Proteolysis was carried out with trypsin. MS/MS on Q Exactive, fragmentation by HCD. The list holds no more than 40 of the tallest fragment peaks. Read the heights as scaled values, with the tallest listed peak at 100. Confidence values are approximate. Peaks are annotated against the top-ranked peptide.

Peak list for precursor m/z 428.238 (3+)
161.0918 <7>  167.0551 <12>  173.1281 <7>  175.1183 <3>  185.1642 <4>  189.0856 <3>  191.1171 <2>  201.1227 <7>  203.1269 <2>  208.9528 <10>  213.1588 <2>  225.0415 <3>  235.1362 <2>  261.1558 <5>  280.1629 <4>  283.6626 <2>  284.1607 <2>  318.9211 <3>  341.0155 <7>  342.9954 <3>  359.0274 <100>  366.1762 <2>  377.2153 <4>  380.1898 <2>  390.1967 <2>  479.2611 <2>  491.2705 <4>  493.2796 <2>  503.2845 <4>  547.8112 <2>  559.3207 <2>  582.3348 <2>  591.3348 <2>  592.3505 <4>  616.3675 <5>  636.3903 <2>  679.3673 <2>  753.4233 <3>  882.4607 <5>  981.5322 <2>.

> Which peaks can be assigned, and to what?
261.1558 y2 | 390.1967 y3 | 503.2845 y4 | 616.3675 y5 | 753.4233 y6 | 377.2153 y6(2+) | 882.4607 y7 | 981.5322 y8 | 491.2705 y8(2+) | 547.8112 y9(2+) | 591.3348 y10(2+) | 189.0856 b2 | 284.1607 b3-H2O | 161.0918 a2 | 366.1762 internal-VEH | 380.1898 internal-EHL | 479.2611 internal-LVEH

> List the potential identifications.
TSLVEHLLENK (99%)

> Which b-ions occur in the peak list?
b2.

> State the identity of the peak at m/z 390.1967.
The peak at m/z 390.1967 is y3: the last 3 residues (ENK), charge 1+.

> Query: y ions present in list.
y2, y3, y4, y5, y6, y7, y8, y9 and y10.

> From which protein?
Tropinone reductase homolog (LOC104243407, A0A1U7Y179, Nicotiana sylvestris), residues 202 to 212 (not unique: other genes encoding it, 1).